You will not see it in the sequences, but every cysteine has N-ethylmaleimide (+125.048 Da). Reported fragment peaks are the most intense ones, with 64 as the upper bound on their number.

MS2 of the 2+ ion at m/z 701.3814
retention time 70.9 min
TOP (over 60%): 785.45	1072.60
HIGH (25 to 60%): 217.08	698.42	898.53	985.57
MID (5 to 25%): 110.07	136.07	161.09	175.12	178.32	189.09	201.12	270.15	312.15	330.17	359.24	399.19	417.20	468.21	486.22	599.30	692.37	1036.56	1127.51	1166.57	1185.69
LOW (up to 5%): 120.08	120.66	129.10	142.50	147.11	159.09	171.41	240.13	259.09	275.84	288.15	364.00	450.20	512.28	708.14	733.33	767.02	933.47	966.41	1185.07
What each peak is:
785.45	y7
1072.60	y10
985.57	y9
698.42	y6
217.08	b2
898.53	y8
330.17	b3
1185.69	y11
189.09	a2
417.20	b4
486.22	b5-H2O
201.12	LS internal
599.30	b6-H2O
692.37	parent-H2O^2
399.19	b4-H2O
312.15	b3-H2O
175.12	y1
359.24	y3
Top hit: SELSSISPLEAIR
Est. probability: 0.99
Lower-ranked matches: none found
PTMs: none
Formula: C60H104N16O22
Precursor mass error: -2.0 ppm
Share of listed intensity explained: 76%
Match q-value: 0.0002
Measured neutral mass: 1400.748 Da

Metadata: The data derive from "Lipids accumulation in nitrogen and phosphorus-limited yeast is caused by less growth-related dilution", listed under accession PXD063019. Organisms in this study: Yarrowia lipolytica and Rhodotorula toruloides. Experimental condition: strain: IFO0880; material: cells; method: label-free data-dependent acquisition, Orbitrap Fusion Lumos. Enzyme: trypsin. Fragmentation: HCD.